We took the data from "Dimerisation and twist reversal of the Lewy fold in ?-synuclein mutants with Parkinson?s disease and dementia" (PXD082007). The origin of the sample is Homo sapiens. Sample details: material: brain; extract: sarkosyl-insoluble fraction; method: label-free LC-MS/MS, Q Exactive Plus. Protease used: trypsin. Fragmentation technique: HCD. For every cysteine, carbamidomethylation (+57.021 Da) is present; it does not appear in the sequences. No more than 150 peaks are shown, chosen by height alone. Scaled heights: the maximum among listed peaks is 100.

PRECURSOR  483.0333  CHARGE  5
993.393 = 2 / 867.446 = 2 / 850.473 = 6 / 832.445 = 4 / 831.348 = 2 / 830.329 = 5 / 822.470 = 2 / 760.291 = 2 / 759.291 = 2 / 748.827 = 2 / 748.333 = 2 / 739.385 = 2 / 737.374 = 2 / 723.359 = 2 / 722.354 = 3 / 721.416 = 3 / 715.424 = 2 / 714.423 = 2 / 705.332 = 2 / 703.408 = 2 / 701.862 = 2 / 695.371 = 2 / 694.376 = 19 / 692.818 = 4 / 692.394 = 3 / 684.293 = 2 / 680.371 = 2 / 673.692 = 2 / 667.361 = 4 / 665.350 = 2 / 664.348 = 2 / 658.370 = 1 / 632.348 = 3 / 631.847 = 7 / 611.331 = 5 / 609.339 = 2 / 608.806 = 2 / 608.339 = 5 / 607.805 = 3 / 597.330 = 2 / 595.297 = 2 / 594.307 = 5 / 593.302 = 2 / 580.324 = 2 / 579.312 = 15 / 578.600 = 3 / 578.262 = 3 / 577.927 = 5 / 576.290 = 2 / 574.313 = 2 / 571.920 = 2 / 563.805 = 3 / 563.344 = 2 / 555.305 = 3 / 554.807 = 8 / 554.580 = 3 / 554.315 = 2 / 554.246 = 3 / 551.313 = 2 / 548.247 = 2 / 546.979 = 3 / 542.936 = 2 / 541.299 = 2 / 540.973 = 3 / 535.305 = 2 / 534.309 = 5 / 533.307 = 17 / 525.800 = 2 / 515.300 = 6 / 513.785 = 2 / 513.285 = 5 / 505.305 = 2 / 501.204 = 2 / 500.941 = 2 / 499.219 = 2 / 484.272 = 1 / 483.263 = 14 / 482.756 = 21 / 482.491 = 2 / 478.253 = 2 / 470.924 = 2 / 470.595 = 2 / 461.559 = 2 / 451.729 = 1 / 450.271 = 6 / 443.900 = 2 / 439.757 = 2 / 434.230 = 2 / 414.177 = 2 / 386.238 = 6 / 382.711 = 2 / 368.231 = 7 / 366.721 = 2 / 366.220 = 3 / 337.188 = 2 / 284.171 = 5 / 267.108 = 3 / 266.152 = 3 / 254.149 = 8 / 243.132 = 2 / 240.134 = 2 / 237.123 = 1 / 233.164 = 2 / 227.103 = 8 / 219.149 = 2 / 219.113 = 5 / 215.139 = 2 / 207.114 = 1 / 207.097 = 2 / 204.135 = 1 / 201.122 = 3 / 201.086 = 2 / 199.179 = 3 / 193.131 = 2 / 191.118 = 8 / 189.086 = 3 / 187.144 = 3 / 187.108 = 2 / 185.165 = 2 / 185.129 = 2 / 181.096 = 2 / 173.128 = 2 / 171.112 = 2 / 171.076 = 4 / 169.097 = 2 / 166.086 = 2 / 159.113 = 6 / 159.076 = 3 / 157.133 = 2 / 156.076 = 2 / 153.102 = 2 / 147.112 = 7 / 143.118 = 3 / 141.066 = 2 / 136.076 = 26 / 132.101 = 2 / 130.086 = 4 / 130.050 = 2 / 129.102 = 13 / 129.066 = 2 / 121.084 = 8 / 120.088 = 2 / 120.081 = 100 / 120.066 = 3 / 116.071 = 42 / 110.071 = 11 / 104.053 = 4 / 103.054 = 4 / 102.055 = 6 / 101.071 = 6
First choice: KGLSFFAFEHSEEYQQAQHK
P(correct): 90%
Close rivals: -
Elemental formula: C110H155N29O33
Theoretical neutral mass: 2410.1342 Da
Share of listed intensity explained: 43%
Bond coverage: 9 of 19
Source protein: Ribosome quality control complex subunit TCF25 (TCF25, Q9BQ70)
Protein's organism: Homo sapiens
Observed mass: 2410.130 Da
Stretches of unproven order: K1-S4, F8-E9, H10-E13, Q15-Q18
Peak annotations:
147.11: y1 +K
284.17: y2 +H
739.39: y6
451.73: y7^2 +Y
692.82: y11^2
554.25: y13^3 +FE
577.93: y14^3 +A
386.24: b4
533.31: b5 +F
680.37: b6 +F
129.10: y1-H2O
130.09: y1-NH3
722.35: y6-NH3
748.33: y12-H2O^2
169.10: b2-NH3
368.23: b4-H2O
515.30: b5-H2O
143.12: int GL-CO
171.11: int GL
173.13: int LS-CO
191.12: int FA-CO
201.12: int LS
219.11: int FA
267.11: int EH
414.18: int FEH
501.20: int FEHS
101.07: imm Q
102.06: imm E
110.07: imm H
120.08: imm F
136.08: imm Y
121.08: imm F iso1
534.31: b5 iso1
554.58: y13^3 iso1
578.26: y14^3 iso1
578.60: y14^3 iso2
723.36: y6-NH3 iso1